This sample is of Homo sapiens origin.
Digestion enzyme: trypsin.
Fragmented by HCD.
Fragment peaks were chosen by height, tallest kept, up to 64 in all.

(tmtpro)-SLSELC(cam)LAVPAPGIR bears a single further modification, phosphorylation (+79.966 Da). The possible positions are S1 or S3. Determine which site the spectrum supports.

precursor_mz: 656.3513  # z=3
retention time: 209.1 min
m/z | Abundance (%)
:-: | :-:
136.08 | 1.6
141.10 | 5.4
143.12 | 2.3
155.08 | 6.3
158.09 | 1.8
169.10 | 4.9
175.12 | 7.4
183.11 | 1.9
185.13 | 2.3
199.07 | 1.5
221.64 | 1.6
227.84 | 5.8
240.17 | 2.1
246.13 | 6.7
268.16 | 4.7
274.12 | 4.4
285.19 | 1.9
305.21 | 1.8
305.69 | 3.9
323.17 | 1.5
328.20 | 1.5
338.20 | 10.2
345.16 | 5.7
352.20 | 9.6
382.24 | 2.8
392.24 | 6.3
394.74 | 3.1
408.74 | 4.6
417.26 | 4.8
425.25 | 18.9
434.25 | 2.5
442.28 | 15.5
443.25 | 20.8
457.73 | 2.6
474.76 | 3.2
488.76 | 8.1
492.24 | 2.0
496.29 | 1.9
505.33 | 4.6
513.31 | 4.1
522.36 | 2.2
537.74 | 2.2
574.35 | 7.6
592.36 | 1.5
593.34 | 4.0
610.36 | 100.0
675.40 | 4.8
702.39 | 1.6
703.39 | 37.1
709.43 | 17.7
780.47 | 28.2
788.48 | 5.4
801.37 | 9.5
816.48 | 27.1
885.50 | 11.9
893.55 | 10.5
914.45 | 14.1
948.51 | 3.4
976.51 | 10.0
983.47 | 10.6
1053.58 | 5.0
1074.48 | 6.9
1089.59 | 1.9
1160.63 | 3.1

Take b1 at 392.24 and b2 at 505.33: this evidence fits S3 and not S1. The site of modification is S3; the peptide is (tmtpro)-SLS(ph)ELC(cam)LAVPAPGIR.

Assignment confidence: confident
Annotated peaks: y1 175.12, y4 442.28, y4++ 221.64, y5 513.31, y6 610.36, y6++ 305.69, y7 709.43, y8 780.47, y9 893.55, y10 1053.58, b1 392.24, b2 505.33, b4 801.37, b5 914.45, b6 1074.48, y1-NH3 158.09, y3-NH3 328.20, y4-NH3 425.25, y5-NH3 496.29, y6-NH3 593.34, b3-H3PO4 574.35, b4-H3PO4 703.39, b5-H3PO4 816.48, b6-H3PO4 976.51, b7-H3PO4 1089.59, b8-H3PO4 1160.63, internal PA-CO 141.10, internal PG 155.08, internal PA 169.10, internal LA 185.13, internal LC(cam)-CO 246.13, internal AVP 268.16, internal LC(cam) 274.12, internal PAPG 323.17, internal C(cam)LA 345.16, intact tag 305.21